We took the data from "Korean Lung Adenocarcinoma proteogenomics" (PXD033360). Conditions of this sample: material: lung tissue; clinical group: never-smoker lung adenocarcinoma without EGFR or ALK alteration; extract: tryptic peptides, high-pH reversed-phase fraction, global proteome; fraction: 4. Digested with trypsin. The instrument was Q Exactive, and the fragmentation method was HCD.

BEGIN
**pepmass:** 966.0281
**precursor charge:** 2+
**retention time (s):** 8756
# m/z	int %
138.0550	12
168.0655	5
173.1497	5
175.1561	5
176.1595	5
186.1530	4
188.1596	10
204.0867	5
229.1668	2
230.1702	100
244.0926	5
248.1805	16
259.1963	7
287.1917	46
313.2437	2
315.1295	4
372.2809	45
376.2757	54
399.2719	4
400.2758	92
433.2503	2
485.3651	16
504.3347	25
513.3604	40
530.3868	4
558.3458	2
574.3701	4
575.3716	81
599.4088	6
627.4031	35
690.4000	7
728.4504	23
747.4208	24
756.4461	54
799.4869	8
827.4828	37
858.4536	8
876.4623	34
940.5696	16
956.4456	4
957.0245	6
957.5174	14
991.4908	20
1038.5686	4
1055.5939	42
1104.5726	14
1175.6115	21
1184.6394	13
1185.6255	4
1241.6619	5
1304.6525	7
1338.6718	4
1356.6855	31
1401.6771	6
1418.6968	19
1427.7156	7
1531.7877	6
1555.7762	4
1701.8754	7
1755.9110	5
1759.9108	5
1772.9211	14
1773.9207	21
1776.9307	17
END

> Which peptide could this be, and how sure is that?
[TMT6plex]-GLINEALDEGDAQK[TMT6plex] - 0.99

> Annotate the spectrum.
{"tag ion": 230.1702, "int NE": 244.0926, "a1+": 259.1963, "b1+": 287.1917, "int NEA": 315.1295, "a2+": 372.2809, "y1+": 376.2757, "b2+": 400.2758, "a3+": 485.3651, "y2+": 504.3347, "b3+": 513.3604, "y3-NH3+": 558.3458, "y3+": 575.3716, "a4+": 599.4088, "b4+": 627.4031, "y4+": 690.4000, "a5+": 728.4504, "y5+": 747.4208, "b5+": 756.4461, "a6+": 799.4869, "b6+": 827.4828, "y6-H2O+": 858.4536, "y6+": 876.4623, "b7+": 940.5696, "precursor-H2O++": 957.0245, "precursor-NH3++": 957.5174, "y7+": 991.4908, "b8-NH3+": 1038.5686, "b8+": 1055.5939, "y8+": 1104.5726, "y9+": 1175.6115, "b9+": 1184.6394, "b10+": 1241.6619, "y10+": 1304.6525, "b11-H2O+": 1338.6718, "b11+": 1356.6855, "y11-NH3+": 1401.6771, "y11+": 1418.6968, "b12+": 1427.7156, "y12+": 1531.7877, "b13+": 1555.7762}

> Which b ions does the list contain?
b1, b2, b3, b4, b5, b6, b7, b8, b9, b10, b11, b12 and b13.

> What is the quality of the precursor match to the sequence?
+0.2 ppm, based on a calculated m/z of 966.0279.

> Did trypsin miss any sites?
Count: 0.

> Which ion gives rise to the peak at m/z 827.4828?
m/z 827.4828: b6+, the first 6 residues (GLINEA), charge 1+.